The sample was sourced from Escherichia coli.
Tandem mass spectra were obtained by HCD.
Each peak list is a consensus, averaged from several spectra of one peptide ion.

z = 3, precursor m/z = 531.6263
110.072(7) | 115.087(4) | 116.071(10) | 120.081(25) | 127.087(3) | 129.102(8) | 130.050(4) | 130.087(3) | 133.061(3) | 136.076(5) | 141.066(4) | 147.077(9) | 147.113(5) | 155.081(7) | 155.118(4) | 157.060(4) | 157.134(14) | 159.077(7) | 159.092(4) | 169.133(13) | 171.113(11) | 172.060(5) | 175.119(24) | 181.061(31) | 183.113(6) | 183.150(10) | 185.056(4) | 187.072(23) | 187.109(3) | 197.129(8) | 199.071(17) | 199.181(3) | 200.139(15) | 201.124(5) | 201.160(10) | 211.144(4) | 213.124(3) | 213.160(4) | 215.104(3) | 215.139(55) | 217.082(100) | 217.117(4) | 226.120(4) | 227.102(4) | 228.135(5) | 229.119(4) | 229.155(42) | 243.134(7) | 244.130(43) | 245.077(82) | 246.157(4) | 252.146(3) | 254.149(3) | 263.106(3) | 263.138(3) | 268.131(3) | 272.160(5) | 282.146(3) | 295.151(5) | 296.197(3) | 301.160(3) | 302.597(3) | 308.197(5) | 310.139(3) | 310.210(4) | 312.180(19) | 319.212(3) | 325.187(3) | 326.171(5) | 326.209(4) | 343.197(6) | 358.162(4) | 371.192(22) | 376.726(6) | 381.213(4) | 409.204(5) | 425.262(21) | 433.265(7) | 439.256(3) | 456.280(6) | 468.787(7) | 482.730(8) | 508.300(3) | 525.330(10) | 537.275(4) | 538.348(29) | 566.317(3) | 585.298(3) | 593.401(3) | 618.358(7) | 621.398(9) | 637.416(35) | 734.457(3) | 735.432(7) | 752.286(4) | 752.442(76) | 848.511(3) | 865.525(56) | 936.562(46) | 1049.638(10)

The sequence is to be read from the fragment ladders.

For precursor m/z 531.6263 and charge 3+: neutral mass 1591.857 Da.

y series, reading in from the C-terminus, initial value water plus a proton (19.018):
y1 175.119: +156.101 = R
y2 312.180: +137.061 = H
y3 425.262: +113.082 = L/I
y4 538.348: +113.086 = L/I
y5 637.416: +99.068 = V
y6 752.442: +115.026 = D
y7 865.525: +113.083 = L/I
y8 936.562: +71.037 = A
y9 1049.638: +113.076 = L/I
Taking the last y ion from MH+ leaves 543.23 = a stretch that the mass alone does not identify

b series | from N-terminus | start H+ (1.007):
b2 245.077: +244.070 = a gap consistent with D + E, or M(+15.99) + P
b3 358.162: +113.085 = L/I

Joining the ladders at b 358.162 and y 1049.638: 186.07 = a gap consistent with W, or A + D, or E + G

Reading, N- to C-terminus: [244.070]L[186.07]LALDVLLHR (unresolved stretches are given as masses). Any L could be I.

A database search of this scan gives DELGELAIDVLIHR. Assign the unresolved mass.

Gap 244.070 -> DE (244.070)
Gap 186.07 -> GE (186.064)
The whole peptide comes to 1591.857 Da, against 1591.857 measured.

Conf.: 99%
Peak annotations: 110.072 -> imm(H), 159.077 -> GE-CO internal, 171.113 -> LG internal, 175.119 -> y1, 187.072 -> GE internal, 187.109 -> DV-CO internal, 201.124 -> ID-CO internal, 213.160 -> VL internal, 215.104 -> DV internal, 215.139 -> EL-CO internal, 217.082 -> a2, 229.119 -> ID internal, 243.134 -> EL internal, 245.077 -> b2, 295.151 -> y2-NH3, 312.180 -> y2, 319.212 -> y5²⁺, 358.162 -> b3, 371.192 -> GELA internal, 376.726 -> y6²⁺, 425.262 -> y3, 433.265 -> y7²⁺, 468.787 -> y8²⁺, 525.330 -> y9²⁺, 538.348 -> y4, 618.358 -> y11²⁺, 637.416 -> y5, 752.442 -> y6, 848.511 -> y7-NH3, 865.525 -> y7, 936.562 -> y8, 1049.638 -> y9